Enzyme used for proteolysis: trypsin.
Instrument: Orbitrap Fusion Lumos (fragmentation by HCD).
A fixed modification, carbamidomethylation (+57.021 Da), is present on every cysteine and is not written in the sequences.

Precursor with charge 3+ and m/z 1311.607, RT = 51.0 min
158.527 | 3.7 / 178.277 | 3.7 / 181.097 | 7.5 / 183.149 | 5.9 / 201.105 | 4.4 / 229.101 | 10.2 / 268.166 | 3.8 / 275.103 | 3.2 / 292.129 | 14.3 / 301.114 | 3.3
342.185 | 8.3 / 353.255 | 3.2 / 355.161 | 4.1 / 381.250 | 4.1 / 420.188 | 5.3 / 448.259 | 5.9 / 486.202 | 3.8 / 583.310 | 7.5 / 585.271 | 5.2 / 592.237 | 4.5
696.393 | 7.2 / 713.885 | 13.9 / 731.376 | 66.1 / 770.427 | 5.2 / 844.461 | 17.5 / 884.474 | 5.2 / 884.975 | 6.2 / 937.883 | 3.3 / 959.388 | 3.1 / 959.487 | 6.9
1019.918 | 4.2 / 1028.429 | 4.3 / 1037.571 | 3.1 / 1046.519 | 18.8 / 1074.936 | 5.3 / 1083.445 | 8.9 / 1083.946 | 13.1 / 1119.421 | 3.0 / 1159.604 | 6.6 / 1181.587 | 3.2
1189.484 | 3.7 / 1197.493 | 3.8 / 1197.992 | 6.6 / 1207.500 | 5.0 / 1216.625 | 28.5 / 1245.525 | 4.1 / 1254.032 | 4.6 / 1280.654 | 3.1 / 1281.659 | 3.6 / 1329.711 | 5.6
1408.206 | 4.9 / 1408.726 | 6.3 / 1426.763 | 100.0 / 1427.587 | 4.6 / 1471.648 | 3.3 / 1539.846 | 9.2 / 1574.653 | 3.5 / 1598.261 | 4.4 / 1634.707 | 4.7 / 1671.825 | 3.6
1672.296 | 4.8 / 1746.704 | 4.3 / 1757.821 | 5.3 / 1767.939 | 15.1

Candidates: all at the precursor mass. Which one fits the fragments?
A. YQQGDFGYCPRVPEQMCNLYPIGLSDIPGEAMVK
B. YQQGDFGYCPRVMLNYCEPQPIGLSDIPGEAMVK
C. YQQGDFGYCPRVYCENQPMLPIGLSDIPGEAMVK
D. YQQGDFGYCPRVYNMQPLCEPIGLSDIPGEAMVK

Select C (YQQGDFGYCPRVYCENQPMLPIGLSDIPGEAMVK). Matched b and y fragment ions: 17 for A, 17 for B, 24 for C and 18 for D.

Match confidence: firm, 99%
Ion assignments: 1426.763 (y14) | 731.376 (y7) | 1216.625 (y12) | 1046.519 (y10) | 844.461 (y8) | 1767.939 (y17) | 292.129 (b2) | 713.885 (y14²⁺) | 1083.946 (b17²⁺ iso1) | 229.101 (internal PM) | 1539.846 (y15) | 1083.445 (b17²⁺) | 342.185 (internal PML) | 583.310 (internal PIGLSD) | 959.487 (y9) | 1197.992 (b19²⁺ iso1) | 1159.604 (y11) | 884.975 (y17²⁺ iso1) | 448.259 (y4) | 1329.711 (y13) | 1074.936 (b17-NH3²⁺) | 420.188 (b3) | 585.271 (internal PGEAMV) | 884.474 (y17²⁺) | 770.427 (y15²⁺) | 1634.707 (b13) | 1254.032 (b20²⁺) | 592.237 (b5) | 201.105 (internal PM-CO) | 355.161 (internal PGEA) | 381.250 (internal LPIG) | 1245.525 (b20-NH3²⁺) | 486.202 (internal PGEAM) | 268.166 (internal PIG) | 1197.493 (b19²⁺) | 1471.648 (b12) | 301.114 (internal QGD) | 275.103 (b2-NH3) | 959.388 (b8) | 1119.421 (b9)